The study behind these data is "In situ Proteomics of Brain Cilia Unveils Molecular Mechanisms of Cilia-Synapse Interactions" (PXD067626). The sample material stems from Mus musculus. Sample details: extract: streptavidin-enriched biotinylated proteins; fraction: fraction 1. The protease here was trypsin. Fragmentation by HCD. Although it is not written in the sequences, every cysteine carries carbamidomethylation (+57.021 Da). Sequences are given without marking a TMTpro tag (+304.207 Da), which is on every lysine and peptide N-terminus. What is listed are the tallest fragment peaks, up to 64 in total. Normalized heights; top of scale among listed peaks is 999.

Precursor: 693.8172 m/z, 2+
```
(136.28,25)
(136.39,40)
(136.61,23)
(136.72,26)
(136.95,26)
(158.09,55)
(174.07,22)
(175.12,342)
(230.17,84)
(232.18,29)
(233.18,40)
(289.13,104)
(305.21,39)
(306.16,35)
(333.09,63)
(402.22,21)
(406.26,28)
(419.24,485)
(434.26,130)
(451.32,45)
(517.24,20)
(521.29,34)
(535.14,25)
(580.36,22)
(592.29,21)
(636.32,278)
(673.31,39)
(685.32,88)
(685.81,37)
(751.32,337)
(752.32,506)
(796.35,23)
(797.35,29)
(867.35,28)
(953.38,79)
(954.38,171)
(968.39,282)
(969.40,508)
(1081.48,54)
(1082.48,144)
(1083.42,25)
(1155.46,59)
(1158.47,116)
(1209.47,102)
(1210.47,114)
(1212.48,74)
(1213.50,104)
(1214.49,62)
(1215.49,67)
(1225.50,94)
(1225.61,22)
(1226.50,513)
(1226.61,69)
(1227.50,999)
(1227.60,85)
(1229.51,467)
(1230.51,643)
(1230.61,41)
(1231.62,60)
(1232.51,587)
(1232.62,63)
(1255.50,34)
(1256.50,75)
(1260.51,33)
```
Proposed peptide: ESDCGDIMR (99%)
PTMs: only the fixed ones
Calculated mass: 1385.6240 Da
Precursor mass error: -3.0 ppm
Share of listed intensity explained: 27%
Protein's organism: Mus musculus
Residues the ladder does not order: G5-D6
Assignments:
158.09  y1-NH3
175.12  y1
289.13  y2-NH3
305.21  tag ion
306.16  y2
333.09  int DCG
402.22  y3-NH3
406.26  a1
419.24  y3
434.26  b1
517.24  y4-NH3
521.29  b2
636.32  b3
751.32  y6
796.35  b4
953.38  y8
968.39  b6
1081.48  b7